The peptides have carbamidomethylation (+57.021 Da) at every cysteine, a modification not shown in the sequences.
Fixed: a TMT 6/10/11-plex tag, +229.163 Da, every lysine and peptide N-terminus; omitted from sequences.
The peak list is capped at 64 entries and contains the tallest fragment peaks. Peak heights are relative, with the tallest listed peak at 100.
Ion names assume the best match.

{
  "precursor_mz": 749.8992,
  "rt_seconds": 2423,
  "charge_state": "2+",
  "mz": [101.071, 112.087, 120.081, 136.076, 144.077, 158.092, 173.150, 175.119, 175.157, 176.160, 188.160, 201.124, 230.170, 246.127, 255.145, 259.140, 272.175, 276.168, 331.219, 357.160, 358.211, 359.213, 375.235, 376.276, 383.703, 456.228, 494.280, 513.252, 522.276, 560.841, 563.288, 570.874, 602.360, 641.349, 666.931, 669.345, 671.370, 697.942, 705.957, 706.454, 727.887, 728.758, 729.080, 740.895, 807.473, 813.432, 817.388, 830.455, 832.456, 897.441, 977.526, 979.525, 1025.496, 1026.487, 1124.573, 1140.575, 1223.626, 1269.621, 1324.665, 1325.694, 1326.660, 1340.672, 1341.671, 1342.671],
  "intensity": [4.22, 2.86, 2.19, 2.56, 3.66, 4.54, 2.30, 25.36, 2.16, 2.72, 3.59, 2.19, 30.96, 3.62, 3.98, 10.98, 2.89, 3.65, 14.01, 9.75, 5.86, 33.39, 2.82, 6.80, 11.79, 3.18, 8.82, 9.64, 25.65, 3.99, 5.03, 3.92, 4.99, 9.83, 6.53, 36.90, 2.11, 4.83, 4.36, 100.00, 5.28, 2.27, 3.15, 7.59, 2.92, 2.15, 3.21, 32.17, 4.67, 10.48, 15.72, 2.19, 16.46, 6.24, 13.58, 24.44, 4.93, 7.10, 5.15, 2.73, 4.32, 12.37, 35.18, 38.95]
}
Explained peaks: 101.071 (Imm-Q), 112.087 (Imm-R-NH3), 120.081 (Imm-F), 136.076 (Imm-Y), 158.092 (y1-NH3), 175.119 (y1), 201.124 (int. VT), 230.170 (cleaved tag), 259.140 (y2-NH3), 276.168 (y2), 331.219 (a1), 357.160 (int. PMQ), 358.211 (y3-NH3), 359.213 (b1), 375.235 (y3), 456.228 (int. PMQV), 494.280 (a2), 522.276 (b2), 602.360 (y5), 641.349 (a3), 669.345 (b3), 740.895 (parent-H2O++), 813.432 (y7-NH3), 830.455 (y7), 897.441 (b5), 977.526 (y8), 1025.496 (b6), 1124.573 (b7), 1140.575 (y9), 1223.626 (b8), 1324.665 (b9)
Candidate peptides:
  EYFPMQVVTR 0.99
Mods: only the fixed ones
Monoisotopic mass: 1497.7853 Da
Error: -1.0 ppm
Cleavages seen: 8 of 9
From protein: Thimet oligopeptidase (Thop1, Q8C1A5)
Protein's organism: Mus musculus
Neutral mass: 1497.784 Da
Order not shown by the fragments: P4-M5

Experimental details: Species sampled: Mus musculus. The study compares brain proteomes of wobbler mice, a model of amyotrophic lateral sclerosis (ALS), with wild-type littermates. Samples were TMT-labelled, pooled and fractionated at high pH; each run is one fraction of the pooled mixture. The sample: material: brain; tmt mix: wobbler and wild type; fraction: 12. Proteins were digested with trypsin. Which instrument? Q Exactive.